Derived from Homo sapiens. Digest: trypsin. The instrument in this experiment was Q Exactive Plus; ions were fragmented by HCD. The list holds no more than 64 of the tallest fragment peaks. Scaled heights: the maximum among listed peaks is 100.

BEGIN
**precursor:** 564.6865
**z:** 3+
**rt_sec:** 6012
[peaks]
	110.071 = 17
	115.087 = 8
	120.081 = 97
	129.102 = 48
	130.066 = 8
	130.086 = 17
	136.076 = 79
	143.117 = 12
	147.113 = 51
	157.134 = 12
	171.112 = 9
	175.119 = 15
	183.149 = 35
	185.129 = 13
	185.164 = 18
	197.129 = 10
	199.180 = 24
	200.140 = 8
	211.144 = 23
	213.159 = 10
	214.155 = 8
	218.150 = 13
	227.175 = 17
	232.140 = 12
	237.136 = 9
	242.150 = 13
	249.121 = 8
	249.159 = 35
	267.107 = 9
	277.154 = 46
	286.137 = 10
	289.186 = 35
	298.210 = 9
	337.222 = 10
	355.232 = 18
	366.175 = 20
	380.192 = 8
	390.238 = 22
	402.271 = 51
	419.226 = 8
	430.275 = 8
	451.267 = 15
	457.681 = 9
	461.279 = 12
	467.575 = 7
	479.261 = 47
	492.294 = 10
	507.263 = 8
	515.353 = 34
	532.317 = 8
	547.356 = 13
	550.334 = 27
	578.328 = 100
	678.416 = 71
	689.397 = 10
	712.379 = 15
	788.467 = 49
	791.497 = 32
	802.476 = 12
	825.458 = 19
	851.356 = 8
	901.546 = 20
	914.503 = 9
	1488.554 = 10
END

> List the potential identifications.
#1 VLEHVPLLLYILAAK (confidence 99%)

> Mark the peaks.
578.328 → b5+
136.076 → Y immonium
678.416 → y6+
402.271 → y4+
147.113 → y1+
788.467 → b7+
129.102 → y1-H2O+
479.261 → b4+
277.154 → LY internal
289.186 → y3+
249.159 → LY-CO internal
183.149 → PL-CO internal
515.353 → y5+
791.497 → y7+
550.334 → a5+
199.180 → LL-CO internal
211.144 → PL internal
390.238 → LLY internal
366.175 → EHV internal
901.546 → b8+
185.164 → a2+
227.175 → LL internal
130.086 → y1-NH3+
110.071 → H immonium
451.267 → a4+
185.129 → LA internal
218.150 → y2+
157.134 → LA-CO internal
197.129 → VP internal
213.159 → b2+
267.107 → EH internal
237.136 → HV internal
298.210 → ILA internal
200.140 → y2-H2O+
380.192 → LEH internal

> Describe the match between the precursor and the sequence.
The computed m/z is 564.6868; the error is therefore -0.5 ppm.

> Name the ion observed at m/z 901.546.
m/z 901.546 is assigned as b8+, that is, the first 8 residues (VLEHVPLL), charge 1+.